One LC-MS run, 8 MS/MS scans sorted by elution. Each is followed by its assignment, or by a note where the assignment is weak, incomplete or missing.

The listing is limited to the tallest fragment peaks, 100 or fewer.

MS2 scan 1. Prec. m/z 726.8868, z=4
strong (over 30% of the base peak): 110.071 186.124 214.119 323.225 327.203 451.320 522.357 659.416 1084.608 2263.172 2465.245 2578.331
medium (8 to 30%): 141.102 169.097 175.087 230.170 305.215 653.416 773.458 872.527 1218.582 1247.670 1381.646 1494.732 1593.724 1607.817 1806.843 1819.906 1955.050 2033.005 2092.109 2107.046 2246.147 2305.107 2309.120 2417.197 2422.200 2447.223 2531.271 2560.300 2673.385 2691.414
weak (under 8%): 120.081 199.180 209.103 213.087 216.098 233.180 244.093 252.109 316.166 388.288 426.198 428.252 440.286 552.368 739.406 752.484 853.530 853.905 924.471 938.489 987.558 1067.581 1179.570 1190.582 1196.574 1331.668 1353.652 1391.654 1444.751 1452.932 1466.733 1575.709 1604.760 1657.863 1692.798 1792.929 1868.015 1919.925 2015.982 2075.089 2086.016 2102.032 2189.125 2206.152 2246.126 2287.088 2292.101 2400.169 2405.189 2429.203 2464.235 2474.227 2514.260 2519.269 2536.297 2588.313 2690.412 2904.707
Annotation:
| m/z | ion |
|---|---|
| 522.357 | y2+ |
| 451.320 | y1+ |
| 659.416 | y3+ |
| 110.071 | H immonium |
| 1084.608 | y7+ |
| 773.458 | y4+ |
| 2033.005 | b15+ |
| 872.527 | y5+ |
| 1247.670 | y8+ |
| 305.215 | intact tag |
| 428.252 | y5-NH3++ |
| 2246.126 | b17+ |
| 1067.581 | y7-NH3+ |
| 426.198 | int(PDVN) |
| 987.558 | y6+ |
| 1657.863 | b12+ |
| 2015.982 | b15-NH3+ |
Potential peptides:
  (tmtpro)-NVIIW(ox)GNHSSTQYPDVNHAK(tmtpro)	unlikely, 35%

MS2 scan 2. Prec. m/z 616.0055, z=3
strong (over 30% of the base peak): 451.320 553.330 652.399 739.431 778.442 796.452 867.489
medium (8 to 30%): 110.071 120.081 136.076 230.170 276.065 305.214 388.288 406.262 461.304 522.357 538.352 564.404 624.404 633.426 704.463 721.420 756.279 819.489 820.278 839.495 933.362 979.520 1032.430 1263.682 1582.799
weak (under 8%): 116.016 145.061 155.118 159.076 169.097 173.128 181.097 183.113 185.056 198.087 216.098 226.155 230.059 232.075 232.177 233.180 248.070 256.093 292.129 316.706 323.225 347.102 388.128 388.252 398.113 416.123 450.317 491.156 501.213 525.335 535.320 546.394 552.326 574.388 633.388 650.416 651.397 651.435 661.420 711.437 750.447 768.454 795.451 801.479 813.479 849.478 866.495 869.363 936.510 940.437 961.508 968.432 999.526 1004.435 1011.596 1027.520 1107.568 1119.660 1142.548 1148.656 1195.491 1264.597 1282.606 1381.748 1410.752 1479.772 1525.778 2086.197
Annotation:
| m/z | ion |
|---|---|
| 451.320 | y1+ |
| 553.330 | b2+ |
| 796.452 | b5+ |
| 652.399 | b3+ |
| 867.489 | b6+ |
| 739.431 | b4+ |
| 778.442 | b5-H2O+ |
| 305.214 | intact tag |
| 721.420 | b4-H2O+ |
| 704.463 | y4+ |
| 406.262 | b1+ |
| 819.489 | y5+ |
| 564.404 | y2+ |
| 633.426 | y3+ |
| 839.495 | a6+ |
| 276.065 | int(C(cam)D) |
| 979.520 | y6+ |
| 624.404 | a3+ |
| 120.081 | F immonium |
| 1282.606 | b10+ |
| 525.335 | a2+ |
| 347.102 | int(AC(cam)D) |
| 849.478 | b6-H2O+ |
| 535.320 | b2-H2O+ |
| 1142.548 | b8+ |
| 1027.520 | b7+ |
| 145.061 | int(SG) |
| 155.118 | int(S(-h2o)I-CO) |
| 961.508 | y6-H2O+ |
| 256.093 | int(DAS(-h2o)) |
| 216.098 | int(SGA) |
| 1264.597 | b10-H2O+ |
| 416.123 | int(C(cam)DAS(-h2o)) |
| 801.479 | y5-H2O+ |
| 546.394 | y2-H2O+ |
| 768.454 | a5+ |
| 183.113 | int(S(-h2o)I) |
| 711.437 | a4+ |
| 999.526 | a7+ |
| 232.075 | int(AC(cam)) |
| 198.087 | int(SGA-H2O) |
| 248.070 | int(C(cam)D-CO) |
Potential peptides:
  (tmtpro)-TFVSGAC(cam)DAS(-h2o)IK(tmtpro)	probable, 85%
Formula: C69[13C]14H134N16[15N]4O24S
Calculated mass: 1844.9952 Da
Residues whose order the peaks leave open: none

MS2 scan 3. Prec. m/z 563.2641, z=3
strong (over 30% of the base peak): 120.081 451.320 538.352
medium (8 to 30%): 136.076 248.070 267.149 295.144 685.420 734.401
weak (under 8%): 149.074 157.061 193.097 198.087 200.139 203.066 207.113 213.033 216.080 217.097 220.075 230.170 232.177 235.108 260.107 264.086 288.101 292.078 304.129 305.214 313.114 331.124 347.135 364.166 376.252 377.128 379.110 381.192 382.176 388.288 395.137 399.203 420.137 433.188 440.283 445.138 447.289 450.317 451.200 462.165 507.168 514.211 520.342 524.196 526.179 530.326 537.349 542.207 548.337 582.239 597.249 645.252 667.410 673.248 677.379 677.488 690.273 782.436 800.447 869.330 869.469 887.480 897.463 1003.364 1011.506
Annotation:
| m/z | ion |
|---|---|
| 120.081 | F immonium |
| 538.352 | y2+ |
| 451.320 | y1+ |
| 267.149 | a2+ |
| 685.420 | y3+ |
| 248.070 | int(SC(cam)) |
| 295.144 | b2+ |
| 235.108 | int(FS) |
| 542.207 | b4+ |
| 305.214 | intact tag |
| 887.480 | y5+ |
| 869.469 | y5-H2O+ |
| 524.196 | b4-H2O+ |
| 260.107 | int(MQ) |
| 395.137 | int(FSC(cam)) |
| 382.176 | b3+ |
| 800.447 | y4+ |
| 379.110 | int(SC(cam)M) |
| 520.342 | y2-H2O+ |
| 377.128 | int(FSC(cam)-H2O) |
| 203.066 | int(SD) |
| 207.113 | int(FS-CO) |
| 264.086 | int(C(cam)M-CO) |
| 331.124 | int(QSD) |
| 673.248 | b5+ |
| 420.137 | int(C(cam)MQ) |
| 313.114 | int(QSD-H2O) |
| 507.168 | int(SC(cam)MQ) |
| 364.166 | b3-H2O+ |
| 292.078 | int(C(cam)M) |
| 667.410 | y3-H2O+ |
| 347.135 | int(MQS) |
| 220.075 | int(SC(cam)-CO) |
| 514.211 | a4+ |
| 462.165 | int(MQSD) |
| 526.179 | int(FSC(cam)M) |
| 782.436 | y4-H2O+ |
| 217.097 | int(FS-H2O) |
| 645.252 | a5+ |
| 1003.364 | b8+ |
Potential peptides:
  FFSC(cam)MQSDFSK(tmtpro)	confident, 99%
Formula: C69[13C]7H111N15[15N]2O22S2
Calculated mass: 1686.7707 Da
Taxon: Rattus norvegicus
Residues whose order the peaks leave open: none

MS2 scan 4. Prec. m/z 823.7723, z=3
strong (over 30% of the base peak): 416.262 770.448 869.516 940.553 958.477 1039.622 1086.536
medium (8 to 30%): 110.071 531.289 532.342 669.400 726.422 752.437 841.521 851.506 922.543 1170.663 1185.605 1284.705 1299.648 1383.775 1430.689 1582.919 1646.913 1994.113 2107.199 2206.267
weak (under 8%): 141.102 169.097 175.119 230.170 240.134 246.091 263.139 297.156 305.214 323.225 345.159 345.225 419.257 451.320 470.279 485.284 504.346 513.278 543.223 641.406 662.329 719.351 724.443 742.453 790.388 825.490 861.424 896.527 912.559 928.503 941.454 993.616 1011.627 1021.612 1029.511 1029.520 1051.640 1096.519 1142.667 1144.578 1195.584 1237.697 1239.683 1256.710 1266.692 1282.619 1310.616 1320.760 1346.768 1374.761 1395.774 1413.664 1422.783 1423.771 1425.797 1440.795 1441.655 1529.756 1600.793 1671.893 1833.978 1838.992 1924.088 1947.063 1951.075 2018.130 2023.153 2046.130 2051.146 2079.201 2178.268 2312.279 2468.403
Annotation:
| m/z | ion |
|---|---|
| 940.553 | b7+ |
| 958.477 | y10+ |
| 770.448 | b5+ |
| 416.262 | y4+ |
| 1086.536 | y12+ |
| 1039.622 | b8+ |
| 869.516 | b6+ |
| 752.437 | b5-H2O+ |
| 669.400 | b4+ |
| 851.506 | b6-H2O+ |
| 1284.705 | b10+ |
| 532.342 | b3+ |
| 1299.648 | y14+ |
| 1430.689 | y15+ |
| 110.071 | H immonium |
| 1170.663 | b9+ |
| 922.543 | b7-H2O+ |
| 1185.605 | y13+ |
| 1383.775 | b11+ |
| 841.521 | a6+ |
| 531.289 | y5+ |
| 790.388 | y8+ |
| 1011.627 | a8+ |
| 1029.511 | y11+ |
| 175.119 | y1+ |
| 719.351 | y7+ |
| 861.424 | y9+ |
| 1440.795 | b12+ |
| 742.453 | a5+ |
| 1529.756 | y16+ |
| 641.406 | a4+ |
| 1423.771 | b12-NH3+ |
| 1021.612 | b8-H2O+ |
| 1256.710 | a10+ |
| 1422.783 | b12-H2O+ |
| 1600.793 | y17+ |
| 141.102 | int(AP-CO) |
| 504.346 | a3+ |
| 169.097 | int(AP) |
| 1266.692 | b10-H2O+ |
| 912.559 | a7+ |
| 941.454 | y10-NH3+ |
| 1282.619 | y14-NH3+ |
| 246.091 | int(MN) |
| 345.159 | int(VMN) |
| 305.214 | intact tag |
| 240.134 | int(APA) |
| 419.257 | b2+ |
| 662.329 | y6+ |
| 345.225 | y3+ |
| 297.156 | int(GAPA) |
| 1413.664 | y15-NH3+ |
| 1142.667 | a9+ |
| 543.223 | int(PAAGMN(deam)) |
Potential peptides:
  (tmtpro)-GGLHTVAVMNVGAPAAGMN(deam)AAVR	confident, 99%
Formula: C99[13C]7H178N30[15N]2O31S2
Calculated mass: 2468.2953 Da
Taxon: Rattus norvegicus
Residues whose order the peaks leave open: G1-G2, A21-V22

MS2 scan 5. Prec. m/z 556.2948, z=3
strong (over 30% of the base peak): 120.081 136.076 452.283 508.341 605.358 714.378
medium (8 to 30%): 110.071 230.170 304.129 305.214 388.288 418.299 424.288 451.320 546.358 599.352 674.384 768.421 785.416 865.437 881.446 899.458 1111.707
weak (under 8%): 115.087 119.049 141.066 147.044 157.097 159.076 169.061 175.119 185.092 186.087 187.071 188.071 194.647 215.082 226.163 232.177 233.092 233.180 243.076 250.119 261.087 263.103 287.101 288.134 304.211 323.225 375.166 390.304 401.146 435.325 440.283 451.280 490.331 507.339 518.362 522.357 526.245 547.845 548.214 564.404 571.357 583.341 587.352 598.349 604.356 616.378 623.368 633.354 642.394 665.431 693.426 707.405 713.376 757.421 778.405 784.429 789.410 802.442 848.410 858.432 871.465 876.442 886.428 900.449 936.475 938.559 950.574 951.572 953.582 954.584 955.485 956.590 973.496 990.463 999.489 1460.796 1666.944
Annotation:
| m/z | ion |
|---|---|
| 714.378 | b3+ |
| 452.283 | b1+ |
| 120.081 | F immonium |
| 136.076 | Y immonium |
| 508.341 | y2+ |
| 605.358 | y3+ |
| 599.352 | b2+ |
| 305.214 | intact tag |
| 451.320 | y1+ |
| 785.416 | b4+ |
| 424.288 | a1+ |
| 865.437 | y5-NH3+ |
| 768.421 | y4+ |
| 899.458 | b5+ |
| 881.446 | b5-H2O+ |
| 263.103 | int(FD) |
| 159.076 | int(DA-CO) |
| 571.357 | a2+ |
| 587.352 | y3-H2O+ |
| 187.071 | int(DA) |
| 871.465 | a5+ |
| 261.087 | int(YD(-h2o)) |
| 757.421 | a4+ |
| 233.092 | int(YD(-h2o)-CO) |
| 936.475 | y6-NH3+ |
| 186.087 | int(AN) |
| 490.331 | y2-H2O+ |
| 226.163 | y1++ |
Potential peptides:
  (tmtpro)-FFDANYD(-h2o)GK(tmtpro)	probable, 90%
Formula: C66[13C]14H113N13[15N]4O21
Calculated mass: 1665.8648 Da
Residues whose order the peaks leave open: none

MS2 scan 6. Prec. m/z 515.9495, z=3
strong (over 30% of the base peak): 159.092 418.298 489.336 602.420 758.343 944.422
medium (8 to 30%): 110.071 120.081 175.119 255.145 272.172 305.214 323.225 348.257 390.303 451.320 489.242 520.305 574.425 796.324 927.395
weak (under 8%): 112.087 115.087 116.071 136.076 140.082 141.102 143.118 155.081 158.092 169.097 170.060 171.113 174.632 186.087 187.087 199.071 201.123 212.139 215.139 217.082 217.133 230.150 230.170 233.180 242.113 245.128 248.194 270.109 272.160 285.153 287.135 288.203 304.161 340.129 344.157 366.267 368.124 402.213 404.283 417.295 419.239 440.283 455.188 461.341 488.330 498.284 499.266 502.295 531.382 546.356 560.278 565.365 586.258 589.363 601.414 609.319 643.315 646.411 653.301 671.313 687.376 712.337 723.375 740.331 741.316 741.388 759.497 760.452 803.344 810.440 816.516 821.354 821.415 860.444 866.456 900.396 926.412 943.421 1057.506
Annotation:
| m/z | ion |
|---|---|
| 489.336 | b2+ |
| 159.092 | W immonium |
| 758.343 | y7+ |
| 418.298 | b1+ |
| 944.422 | y8+ |
| 602.420 | b3+ |
| 489.242 | y4+ |
| 175.119 | y1+ |
| 305.214 | intact tag |
| 927.395 | y8-NH3+ |
| 574.425 | a3+ |
| 390.303 | a1+ |
| 560.278 | y5+ |
| 461.341 | a2+ |
| 741.316 | y7-NH3+ |
| 643.315 | y6+ |
| 158.092 | y1-NH3+ |
| 155.081 | int(T(-h2o)A) |
| 304.161 | y2+ |
| 270.109 | int(DT(-h2o)A) |
| 112.087 | R-NH3 immonium |
| 287.135 | y2-NH3+ |
| 1057.506 | y9+ |
| 926.412 | y8-H2O+ |
| 740.331 | y7-H2O+ |
| 199.071 | int(DT(-h2o)) |
| 186.087 | int(GQ) |
Potential peptides:
  (tmtpro)-LAIWDT(-h2o)AGQER	likely, 65%
  (tmtpro)-LAIWD(-h2o)TAGQER	unlikely, 25%
These differ only in where the modification sits.

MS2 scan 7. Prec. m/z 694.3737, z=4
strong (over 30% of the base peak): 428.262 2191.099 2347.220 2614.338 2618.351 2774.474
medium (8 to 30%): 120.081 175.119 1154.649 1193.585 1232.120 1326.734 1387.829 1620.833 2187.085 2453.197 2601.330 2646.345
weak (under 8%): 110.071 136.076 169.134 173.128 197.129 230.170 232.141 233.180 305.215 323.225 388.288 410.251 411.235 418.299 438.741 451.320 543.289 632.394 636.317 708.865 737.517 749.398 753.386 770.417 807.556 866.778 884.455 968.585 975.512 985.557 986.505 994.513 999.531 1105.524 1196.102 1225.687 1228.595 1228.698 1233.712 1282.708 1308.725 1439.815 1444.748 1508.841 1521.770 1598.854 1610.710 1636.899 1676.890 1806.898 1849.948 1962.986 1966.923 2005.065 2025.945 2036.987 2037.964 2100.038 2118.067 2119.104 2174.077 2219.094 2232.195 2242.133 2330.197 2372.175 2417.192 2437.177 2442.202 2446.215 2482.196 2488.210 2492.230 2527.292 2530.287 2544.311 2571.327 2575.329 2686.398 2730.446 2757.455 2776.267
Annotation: -
Potential peptides: no peptide assigned

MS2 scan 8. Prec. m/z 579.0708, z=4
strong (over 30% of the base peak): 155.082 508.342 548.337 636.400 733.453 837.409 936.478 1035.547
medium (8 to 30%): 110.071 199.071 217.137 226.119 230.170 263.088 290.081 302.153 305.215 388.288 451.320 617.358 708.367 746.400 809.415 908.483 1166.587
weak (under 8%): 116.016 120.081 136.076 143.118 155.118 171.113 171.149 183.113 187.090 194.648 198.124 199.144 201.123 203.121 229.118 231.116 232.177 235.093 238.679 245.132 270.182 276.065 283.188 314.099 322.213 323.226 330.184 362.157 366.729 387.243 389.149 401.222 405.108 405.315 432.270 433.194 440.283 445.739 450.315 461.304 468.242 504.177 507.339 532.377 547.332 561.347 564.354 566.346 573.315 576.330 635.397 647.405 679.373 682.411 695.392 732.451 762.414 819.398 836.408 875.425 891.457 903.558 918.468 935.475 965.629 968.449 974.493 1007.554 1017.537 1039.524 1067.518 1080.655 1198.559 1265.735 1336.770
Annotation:
| m/z | ion |
|---|---|
| 733.453 | y5+ |
| 837.409 | b4+ |
| 636.400 | y4+ |
| 936.478 | b5+ |
| 548.337 | b2+ |
| 508.342 | y2+ |
| 1035.547 | b6+ |
| 155.082 | int(PG) |
| 708.367 | b3+ |
| 305.215 | intact tag |
| 451.320 | y1+ |
| 302.153 | int(MIG) |
| 809.415 | a4+ |
| 908.483 | a5+ |
| 226.119 | int(PGA) |
| 1166.587 | b7+ |
| 290.081 | int(C(cam)E) |
| 217.137 | int(MI-CO) |
| 263.088 | int(MM) |
| 231.116 | int(VM) |
| 235.093 | int(MM-CO) |
| 389.149 | int(C(cam)EV) |
| 203.121 | int(VM-CO) |
| 405.108 | int(DC(cam)E) |
| 276.065 | int(DC(cam)) |
| 405.315 | a1+ |
| 918.468 | b5-H2O+ |
| 433.194 | int(MMIG) |
| 1007.554 | a6+ |
| 245.132 | int(MI) |
| 199.144 | int(VV) |
| 1017.537 | b6-H2O+ |
| 903.558 | y7+ |
| 504.177 | int(DC(cam)EV) |
| 171.149 | int(VV-CO) |
| 201.123 | int(EV-CO) |
| 171.113 | int(IG) |
| 229.118 | int(EV) |
| 362.157 | int(VMM) |
| 143.118 | int(IG-CO) |
| 330.184 | int(VVM) |
| 819.398 | b4-H2O+ |
Potential peptides:
  K(tmtpro)DC(cam)EVVMMIGLPGAGK(tmtpro)	confident, 98%
Formula: C88[13C]14H175N21[15N]4O28S3
Calculated mass: 2312.2552 Da
Taxon: Rattus norvegicus
Residues whose order the peaks leave open: K1-D2, M8-I9, G10-L11, G13-A14

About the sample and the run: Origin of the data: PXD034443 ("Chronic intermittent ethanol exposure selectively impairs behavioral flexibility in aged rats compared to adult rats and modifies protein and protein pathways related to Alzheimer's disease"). The sample is from Rattus norvegicus. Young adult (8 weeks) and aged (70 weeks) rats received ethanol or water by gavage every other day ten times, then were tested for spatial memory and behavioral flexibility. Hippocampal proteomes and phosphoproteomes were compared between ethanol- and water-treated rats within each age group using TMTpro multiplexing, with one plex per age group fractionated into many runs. The sample: material: hippocampus; time: young adult (8 weeks old at start); tmt mix: ethanol gavage and water gavage rats; fraction: 7. Proteolysis: trypsin. Note that the instrument was Q Exactive HF.